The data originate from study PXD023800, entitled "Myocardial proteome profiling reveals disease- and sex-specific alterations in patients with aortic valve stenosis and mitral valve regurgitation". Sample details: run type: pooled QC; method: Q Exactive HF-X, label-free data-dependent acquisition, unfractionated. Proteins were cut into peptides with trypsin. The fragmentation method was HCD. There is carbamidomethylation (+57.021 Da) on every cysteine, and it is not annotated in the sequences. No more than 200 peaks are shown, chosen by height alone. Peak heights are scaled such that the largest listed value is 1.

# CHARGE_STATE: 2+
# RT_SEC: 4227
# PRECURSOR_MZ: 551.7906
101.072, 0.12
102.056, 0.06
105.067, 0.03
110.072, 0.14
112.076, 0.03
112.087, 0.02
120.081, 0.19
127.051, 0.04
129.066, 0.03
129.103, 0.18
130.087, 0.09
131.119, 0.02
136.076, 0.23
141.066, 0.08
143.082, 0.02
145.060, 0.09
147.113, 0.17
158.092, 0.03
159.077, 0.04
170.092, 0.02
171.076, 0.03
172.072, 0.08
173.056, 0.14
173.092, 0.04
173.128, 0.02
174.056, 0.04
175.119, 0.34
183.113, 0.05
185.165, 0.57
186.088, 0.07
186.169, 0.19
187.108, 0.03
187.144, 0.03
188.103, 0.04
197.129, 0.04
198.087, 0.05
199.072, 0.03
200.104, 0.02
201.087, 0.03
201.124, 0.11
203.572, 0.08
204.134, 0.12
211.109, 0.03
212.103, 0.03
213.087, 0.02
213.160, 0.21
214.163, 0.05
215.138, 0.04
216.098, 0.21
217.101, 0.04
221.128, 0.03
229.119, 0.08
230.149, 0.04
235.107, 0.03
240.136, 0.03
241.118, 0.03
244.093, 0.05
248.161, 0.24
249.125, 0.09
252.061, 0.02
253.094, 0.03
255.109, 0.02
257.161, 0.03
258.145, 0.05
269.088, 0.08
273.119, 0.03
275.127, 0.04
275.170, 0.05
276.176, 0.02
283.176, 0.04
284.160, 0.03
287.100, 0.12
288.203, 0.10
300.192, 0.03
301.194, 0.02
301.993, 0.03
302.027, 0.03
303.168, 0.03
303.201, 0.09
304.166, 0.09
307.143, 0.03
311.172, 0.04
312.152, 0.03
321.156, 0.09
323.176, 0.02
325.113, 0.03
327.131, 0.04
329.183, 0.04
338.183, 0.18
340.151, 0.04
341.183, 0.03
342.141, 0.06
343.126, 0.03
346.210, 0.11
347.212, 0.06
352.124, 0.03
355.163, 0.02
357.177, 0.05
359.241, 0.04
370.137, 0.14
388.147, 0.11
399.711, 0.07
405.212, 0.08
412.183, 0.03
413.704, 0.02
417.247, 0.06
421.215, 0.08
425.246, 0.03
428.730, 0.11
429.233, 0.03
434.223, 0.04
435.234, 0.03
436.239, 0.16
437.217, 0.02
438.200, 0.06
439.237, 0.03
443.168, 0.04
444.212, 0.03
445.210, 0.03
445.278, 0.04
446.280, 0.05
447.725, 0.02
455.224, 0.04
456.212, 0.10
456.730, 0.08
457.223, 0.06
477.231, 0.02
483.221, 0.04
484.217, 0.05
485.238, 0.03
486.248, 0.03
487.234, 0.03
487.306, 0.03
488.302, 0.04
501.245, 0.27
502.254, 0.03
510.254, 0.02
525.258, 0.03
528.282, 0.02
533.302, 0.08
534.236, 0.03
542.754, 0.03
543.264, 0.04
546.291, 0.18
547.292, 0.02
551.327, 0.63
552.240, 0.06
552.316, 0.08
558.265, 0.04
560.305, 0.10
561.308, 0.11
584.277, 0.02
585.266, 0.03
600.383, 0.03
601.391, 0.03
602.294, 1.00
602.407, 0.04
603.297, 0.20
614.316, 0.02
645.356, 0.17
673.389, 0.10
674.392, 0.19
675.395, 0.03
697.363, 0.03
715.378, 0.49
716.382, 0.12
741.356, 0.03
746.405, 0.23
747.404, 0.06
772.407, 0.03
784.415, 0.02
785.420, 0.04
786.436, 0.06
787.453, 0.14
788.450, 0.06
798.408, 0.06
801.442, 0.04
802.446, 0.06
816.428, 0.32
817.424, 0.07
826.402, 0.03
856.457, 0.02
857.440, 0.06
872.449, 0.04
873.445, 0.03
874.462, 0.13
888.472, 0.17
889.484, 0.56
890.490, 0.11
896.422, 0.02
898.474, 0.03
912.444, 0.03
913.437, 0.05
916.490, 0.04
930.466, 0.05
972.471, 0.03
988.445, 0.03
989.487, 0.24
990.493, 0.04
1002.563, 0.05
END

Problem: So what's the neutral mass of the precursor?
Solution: (m/z − 1.00728) × 2 = 1101.567 Da.

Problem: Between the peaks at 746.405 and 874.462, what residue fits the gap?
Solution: Taking the difference yields 128.057, in agreement with glutamine (Q), residue mass 128.059.

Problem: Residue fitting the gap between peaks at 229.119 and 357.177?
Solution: The residue mass of glutamine (Q) is 128.059, which matches the gap of 128.058.

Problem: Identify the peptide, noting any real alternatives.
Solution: IDQTVEELR
Confidence: 99%

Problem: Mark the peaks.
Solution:
m/z 101.072: imm Q
m/z 102.056: imm E
m/z 112.087: imm R-NH3
m/z 158.092: y1-NH3
m/z 175.119: y1
m/z 201.124: a2
m/z 211.109: b2-H2O
m/z 229.119: b2
m/z 288.203: y2
m/z 329.183: a3
m/z 340.151: b3-NH3
m/z 357.177: b3
m/z 417.247: y3
m/z 428.730: y7-H2O 2+
m/z 429.233: y7-H2O 2+ M+1
m/z 486.248: y8-H2O 2+
m/z 528.282: y4-H2O
m/z 546.291: y4
m/z 547.292: y4 M+1
m/z 645.356: y5
m/z 746.405: y6
m/z 747.404: y6 M+1
m/z 856.457: y7-H2O
m/z 857.440: y7-NH3
m/z 874.462: y7
m/z 972.471: y8-NH3
m/z 989.487: y8
m/z 990.493: y8 M+1
Looks chimeric with: VLSQIDVAQK, charge 2, m/z 550.82; its peaks: y1 147.113, b2 213.160, y2 275.170, b3 300.192, y3 346.210, y4 445.278, y5 560.305, y6 673.389, y7 801.442, y8 888.472